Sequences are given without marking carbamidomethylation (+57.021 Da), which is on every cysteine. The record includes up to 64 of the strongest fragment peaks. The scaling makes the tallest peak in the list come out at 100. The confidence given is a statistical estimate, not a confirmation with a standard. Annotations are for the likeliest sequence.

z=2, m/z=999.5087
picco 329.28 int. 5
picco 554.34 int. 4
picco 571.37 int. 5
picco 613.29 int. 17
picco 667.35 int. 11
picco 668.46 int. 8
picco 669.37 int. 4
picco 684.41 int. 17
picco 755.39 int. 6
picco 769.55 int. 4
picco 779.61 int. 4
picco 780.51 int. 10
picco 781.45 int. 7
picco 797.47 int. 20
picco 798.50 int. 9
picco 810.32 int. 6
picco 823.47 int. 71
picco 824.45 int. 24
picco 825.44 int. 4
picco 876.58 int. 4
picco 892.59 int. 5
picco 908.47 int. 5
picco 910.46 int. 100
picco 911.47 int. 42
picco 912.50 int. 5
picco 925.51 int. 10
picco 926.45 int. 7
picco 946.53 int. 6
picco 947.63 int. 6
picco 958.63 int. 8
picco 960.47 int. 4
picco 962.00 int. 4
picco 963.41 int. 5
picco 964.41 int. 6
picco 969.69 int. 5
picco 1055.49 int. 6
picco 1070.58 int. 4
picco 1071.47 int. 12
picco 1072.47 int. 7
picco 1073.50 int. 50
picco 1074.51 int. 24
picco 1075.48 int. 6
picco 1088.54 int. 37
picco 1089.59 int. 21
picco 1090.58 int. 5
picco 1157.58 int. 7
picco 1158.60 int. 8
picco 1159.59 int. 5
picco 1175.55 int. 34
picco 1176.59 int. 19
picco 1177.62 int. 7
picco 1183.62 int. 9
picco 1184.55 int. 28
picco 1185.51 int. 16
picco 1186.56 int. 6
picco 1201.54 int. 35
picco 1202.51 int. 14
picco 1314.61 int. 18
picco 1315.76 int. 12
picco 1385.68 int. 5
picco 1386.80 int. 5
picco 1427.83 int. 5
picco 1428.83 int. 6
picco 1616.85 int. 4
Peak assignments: 613.29 is y5, 823.47 is y7 +PI, 910.46 is y8 +S, 1073.50 is y9 +Y, 1201.54 is y10 +Q, 1314.61 is y11 +I, 1427.83 is y12 +L, 329.28 is b3 +NDV, 571.37 is b5 +LE, 684.41 is b6 +L, 797.47 is b7 +I, 925.51 is b8 +Q, 1088.54 is b9 +Y, 1175.55 is b10 +S, 1385.68 is b12 +PI, 892.59 is y8-H2O, 1055.49 is y9-H2O, 1183.62 is y10-H2O, 1184.55 is y10-NH3, 554.34 is b5-NH3, 667.35 is b6-NH3, 780.51 is b7-NH3, 908.47 is b8-NH3, 1070.58 is b9-H2O, 1071.47 is b9-NH3, 1157.58 is b10-H2O, 1158.60 is b10-NH3, 769.55 is a7, 798.50 is b7 iso1, 824.45 is y7 iso1, 911.47 is y8 iso1, 1072.47 is b9-NH3 iso1, 1074.51 is y9 iso1, 1089.59 is b9 iso1, 1159.59 is b10-NH3 iso1, 1176.59 is b10 iso1, 1185.51 is y10-NH3 iso1, 1202.51 is y10 iso1, 1315.76 is y11 iso1, 1386.80 is b12 iso1
Shortlist:
* NDVLELIQYSPITEQVH: 99%
Modified residues: none
Theoretical neutral mass: 1997.0106 Da
Error: -3.9 ppm
Matched intensity: 84%
Bonds covered: 8 of 16
From protein: Poly(3-hydroxyalkanoate) polymerase 1 (phaA, Q88D25)
Protein positions: 198-214
Organism: Pseudomonas putida
Specificity: one end was not made by the enzyme

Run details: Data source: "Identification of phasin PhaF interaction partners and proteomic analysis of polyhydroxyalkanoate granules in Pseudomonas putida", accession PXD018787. The sample was taken from Pseudomonas putida KT2440. The sample: strain: KT2440; material: PHA granules; medium: M63 nitrogen-limited minimal medium with 15 mM sodium octanoate; time: 24 hours; extract: sucrose gradient granule isolation. Peptides were generated by digestion with trypsin. Instrument and fragmentation method: LTQ Orbitrap Velos, CID. Fragment m/z values are accurate only to about 0.5.